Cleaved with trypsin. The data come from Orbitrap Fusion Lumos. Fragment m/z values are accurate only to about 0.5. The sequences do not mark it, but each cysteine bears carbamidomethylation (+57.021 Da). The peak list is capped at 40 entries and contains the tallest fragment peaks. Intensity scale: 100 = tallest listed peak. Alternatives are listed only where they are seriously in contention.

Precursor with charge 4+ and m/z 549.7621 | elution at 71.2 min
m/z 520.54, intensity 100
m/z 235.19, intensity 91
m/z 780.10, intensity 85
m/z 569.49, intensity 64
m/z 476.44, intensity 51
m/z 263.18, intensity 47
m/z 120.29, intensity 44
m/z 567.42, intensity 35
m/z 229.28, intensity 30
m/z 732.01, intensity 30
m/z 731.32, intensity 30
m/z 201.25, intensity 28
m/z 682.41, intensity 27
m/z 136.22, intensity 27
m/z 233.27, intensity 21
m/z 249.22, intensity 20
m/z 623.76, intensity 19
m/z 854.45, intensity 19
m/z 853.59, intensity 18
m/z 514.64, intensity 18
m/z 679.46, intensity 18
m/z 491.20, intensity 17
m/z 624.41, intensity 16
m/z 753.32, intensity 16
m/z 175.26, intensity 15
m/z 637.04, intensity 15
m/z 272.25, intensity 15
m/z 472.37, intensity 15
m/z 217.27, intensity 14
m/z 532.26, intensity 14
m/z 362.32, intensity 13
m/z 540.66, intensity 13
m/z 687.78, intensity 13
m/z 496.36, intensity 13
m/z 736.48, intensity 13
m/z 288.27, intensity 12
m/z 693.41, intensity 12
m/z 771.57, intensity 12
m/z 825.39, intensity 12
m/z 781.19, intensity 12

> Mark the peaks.
175.26 [y1], 272.25 [y2], 496.36 [y4], 753.32 [y6], 623.76 [y10 2+], 687.78 [y11 2+], 731.32 [y12 2+], 780.10 [y13 2+], 520.54 [y13 3+], 853.59 [y14 2+], 569.49 [y14 3+], 263.18 [b2], 362.32 [b3], 491.20 [b4], 532.26 [b9 2+], 736.48 [y6-NH3], 235.19 [a2], 567.42 [y5 or y9 2+], 120.29 [imm(F)]

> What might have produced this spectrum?
DFVEFPSQINEHWASHPR - high

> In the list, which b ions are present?
b2, b3, b4 and b9.